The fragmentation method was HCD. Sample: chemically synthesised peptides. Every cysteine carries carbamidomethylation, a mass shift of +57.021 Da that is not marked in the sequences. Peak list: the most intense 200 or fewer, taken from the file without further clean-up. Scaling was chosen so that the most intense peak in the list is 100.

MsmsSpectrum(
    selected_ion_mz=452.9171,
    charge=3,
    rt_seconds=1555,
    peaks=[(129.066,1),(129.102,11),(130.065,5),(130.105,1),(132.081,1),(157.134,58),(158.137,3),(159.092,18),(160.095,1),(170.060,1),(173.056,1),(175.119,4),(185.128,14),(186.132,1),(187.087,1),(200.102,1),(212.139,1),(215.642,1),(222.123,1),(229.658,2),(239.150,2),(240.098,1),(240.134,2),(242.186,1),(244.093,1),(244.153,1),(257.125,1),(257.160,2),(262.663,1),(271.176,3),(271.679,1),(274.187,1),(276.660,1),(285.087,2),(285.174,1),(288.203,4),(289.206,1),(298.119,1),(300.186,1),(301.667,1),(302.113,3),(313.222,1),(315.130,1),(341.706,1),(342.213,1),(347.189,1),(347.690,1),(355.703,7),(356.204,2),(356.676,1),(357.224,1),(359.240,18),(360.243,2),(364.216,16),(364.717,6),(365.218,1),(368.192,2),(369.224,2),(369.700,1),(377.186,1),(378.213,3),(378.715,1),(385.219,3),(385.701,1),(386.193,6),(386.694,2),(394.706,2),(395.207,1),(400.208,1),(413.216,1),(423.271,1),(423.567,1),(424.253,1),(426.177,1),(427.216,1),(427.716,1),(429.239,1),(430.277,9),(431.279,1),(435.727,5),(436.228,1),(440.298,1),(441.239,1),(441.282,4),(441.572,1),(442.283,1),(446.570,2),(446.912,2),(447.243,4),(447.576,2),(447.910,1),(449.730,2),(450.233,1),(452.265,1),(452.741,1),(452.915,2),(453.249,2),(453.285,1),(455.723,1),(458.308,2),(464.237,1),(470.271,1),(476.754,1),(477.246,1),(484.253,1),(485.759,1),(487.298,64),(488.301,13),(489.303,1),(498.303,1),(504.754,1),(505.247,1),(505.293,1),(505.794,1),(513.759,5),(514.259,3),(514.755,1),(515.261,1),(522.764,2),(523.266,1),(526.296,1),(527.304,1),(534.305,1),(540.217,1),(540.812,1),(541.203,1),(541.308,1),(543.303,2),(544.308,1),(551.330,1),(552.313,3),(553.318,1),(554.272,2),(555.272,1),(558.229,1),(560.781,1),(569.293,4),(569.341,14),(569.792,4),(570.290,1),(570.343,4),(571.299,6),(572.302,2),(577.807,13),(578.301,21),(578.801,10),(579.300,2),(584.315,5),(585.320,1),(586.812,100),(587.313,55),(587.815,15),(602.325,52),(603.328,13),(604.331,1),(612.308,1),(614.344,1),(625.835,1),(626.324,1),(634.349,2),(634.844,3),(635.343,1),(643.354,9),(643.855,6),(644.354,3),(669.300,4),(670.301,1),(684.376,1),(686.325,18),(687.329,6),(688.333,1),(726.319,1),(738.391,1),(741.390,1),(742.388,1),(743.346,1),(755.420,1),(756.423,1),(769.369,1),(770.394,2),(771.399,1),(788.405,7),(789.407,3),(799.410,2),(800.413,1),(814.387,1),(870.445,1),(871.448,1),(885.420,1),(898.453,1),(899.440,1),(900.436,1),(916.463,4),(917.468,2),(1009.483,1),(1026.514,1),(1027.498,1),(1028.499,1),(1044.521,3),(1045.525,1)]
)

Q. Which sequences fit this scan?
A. AIKQQWDGAALR
Reliability: 0.99

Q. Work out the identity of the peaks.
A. 175.12 = y1, 288.20 = y2, 359.24 = y3, 430.28 = y4, 215.64 = y4^2, 487.30 = y5, 244.15 = y5^2, 602.33 = y6, 301.67 = y6^2, 788.41 = y7, 394.71 = y7^2, 916.46 = y8, 1044.52 = y9, 522.76 = y9^2, 586.81 = y10^2, 643.35 = y11^2, 429.24 = y11^3, 185.13 = b2, 313.22 = b3, 441.28 = b4, 569.34 = b5, 285.17 = b5^2, 755.42 = b6, 378.21 = b6^2, 870.45 = b7, 435.73 = b7^2, 464.24 = b8^2, 271.18 = y2-17, 342.21 = y3-17, 470.27 = y5-17, 584.32 = y6-18, 770.39 = y7-18, 385.70 = y7-18^2, 386.19 = y7-17^2, 898.45 = y8-18, 899.44 = y8-17, 449.73 = y8-18^2, 1026.51 = y9-18, 1027.50 = y9-17, 513.76 = y9-18^2, 577.81 = y10-18^2, 578.30 = y10-17^2, 634.35 = y11-18^2, 634.84 = y11-17^2, 423.27 = b4-18, 424.25 = b4-17, 212.14 = b4-18^2, 551.33 = b5-18, 552.31 = b5-17, 276.66 = b5-17^2, 738.39 = b6-17, 369.70 = b6-17^2, 427.22 = b7-17^2, 455.72 = b8-17^2, 157.13 = a2, 446.91 = parent-18^3, 447.24 = parent-17^3, 452.92 = parent^3, 129.07 = GA internal, 173.06 = DG internal, 200.10 = GAA internal, 242.19 = IK internal, 244.09 = DGA internal, 257.13 = QQ internal, 257.16 = KQ internal, 302.11 = WD internal, 315.13 = DGAA internal, 385.22 = KQQ internal, 498.30 = IKQQ internal, 558.23 = QQWD internal, 571.30 = KQQW internal, 159.09 = imm(W), 158.14 = a2 isotope, 160.10 = imm(W) isotope, 186.13 = b2 isotope, 289.21 = y2 isotope, 360.24 = y3 isotope, 378.72 = b6^2 isotope, 386.69 = y7-17^2 isotope, 395.21 = y7^2 isotope, 427.72 = b7-17^2 isotope, 431.28 = y4 isotope, 436.23 = b7^2 isotope, 442.28 = b4 isotope, 447.58 = parent-17^3 isotope, 447.91 = parent-17^3 2nd isotope, 450.23 = y8-18^2 isotope, 453.25 = parent^3 isotope, 488.30 = y5 isotope, 489.30 = y5 2nd isotope, 514.26 = y9-18^2 isotope, 523.27 = y9^2 isotope, 553.32 = b5-17 isotope, 570.34 = b5 isotope, 572.30 = KQQW internal isotope, 578.80 = y10-17^2 isotope, 579.30 = y10-17^2 2nd isotope, 585.32 = y6-18 isotope, 587.31 = y10^2 isotope, 587.82 = y10^2 2nd isotope, 603.33 = y6 isotope, 604.33 = y6 2nd isotope, 635.34 = y11-17^2 isotope, 643.86 = y11^2 isotope, 644.35 = y11^2 2nd isotope, 756.42 = b6 isotope, 771.40 = y7-18 isotope, 789.41 = y7 isotope, 871.45 = b7 isotope, 900.44 = y8-17 isotope, 917.47 = y8 isotope, 1028.50 = y9-17 isotope, 1045.53 = y9 isotope